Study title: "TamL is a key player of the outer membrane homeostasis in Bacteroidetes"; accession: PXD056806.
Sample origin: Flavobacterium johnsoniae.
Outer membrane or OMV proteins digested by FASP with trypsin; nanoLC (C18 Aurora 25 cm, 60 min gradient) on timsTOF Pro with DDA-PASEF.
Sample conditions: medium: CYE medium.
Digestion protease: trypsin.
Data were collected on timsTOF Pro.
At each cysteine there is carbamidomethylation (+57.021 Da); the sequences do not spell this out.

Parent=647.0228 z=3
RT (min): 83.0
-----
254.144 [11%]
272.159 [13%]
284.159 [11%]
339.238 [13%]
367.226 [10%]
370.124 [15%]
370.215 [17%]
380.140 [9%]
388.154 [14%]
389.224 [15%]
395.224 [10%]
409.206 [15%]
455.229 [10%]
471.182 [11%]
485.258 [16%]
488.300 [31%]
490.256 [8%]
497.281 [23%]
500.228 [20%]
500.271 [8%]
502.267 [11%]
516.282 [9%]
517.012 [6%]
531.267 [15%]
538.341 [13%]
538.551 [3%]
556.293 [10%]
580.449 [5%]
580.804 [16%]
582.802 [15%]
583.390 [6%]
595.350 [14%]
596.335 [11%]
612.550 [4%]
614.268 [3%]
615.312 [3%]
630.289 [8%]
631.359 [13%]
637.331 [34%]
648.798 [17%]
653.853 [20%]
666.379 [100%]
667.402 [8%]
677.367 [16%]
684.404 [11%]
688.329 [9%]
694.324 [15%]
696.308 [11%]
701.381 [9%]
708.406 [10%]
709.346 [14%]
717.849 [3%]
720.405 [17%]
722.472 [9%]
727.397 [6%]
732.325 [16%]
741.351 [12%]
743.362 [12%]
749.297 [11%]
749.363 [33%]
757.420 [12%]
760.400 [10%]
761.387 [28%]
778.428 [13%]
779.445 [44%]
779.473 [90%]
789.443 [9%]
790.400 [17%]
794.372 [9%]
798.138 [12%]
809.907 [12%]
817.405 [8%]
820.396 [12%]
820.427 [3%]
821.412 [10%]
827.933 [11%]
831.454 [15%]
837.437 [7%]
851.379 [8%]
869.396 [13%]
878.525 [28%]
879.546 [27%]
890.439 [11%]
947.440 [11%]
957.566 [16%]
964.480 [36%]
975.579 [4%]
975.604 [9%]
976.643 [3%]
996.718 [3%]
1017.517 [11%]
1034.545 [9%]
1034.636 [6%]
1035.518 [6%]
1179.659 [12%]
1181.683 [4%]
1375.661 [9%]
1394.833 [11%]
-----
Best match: IFQEEIFGPVLAVTTFK
Estimated probability: 99%
Monoisotopic mass: 1938.0503 Da | Backbone bonds with an ion: 8 of 16 | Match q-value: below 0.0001 | Protein match: Aldehyde dehydrogenase (SAMN05444388_11013, A0A1M5SI97) | Residues: 393-409 | Taxon: Flavobacterium johnsoniae | Observed mass: 1938.047 Da | Order taken from the database: I1-Q3, E4-I6, F7-G8, V13-T14, T15-K17
Fragment ions:
mz,ion
666.379,y6
779.473,y7
964.480,b8
488.300,y9^2
878.525,y8
957.566,y9-H2O
389.224,b3
831.454,y15-NH3^2
595.350,y5
272.159,int(AVT)
743.362,b6-NH3
1179.659,y11
890.439,b7-NH3
947.440,b8-NH3
395.224,y3
760.400,b6
630.289,b5-NH3
975.579,y9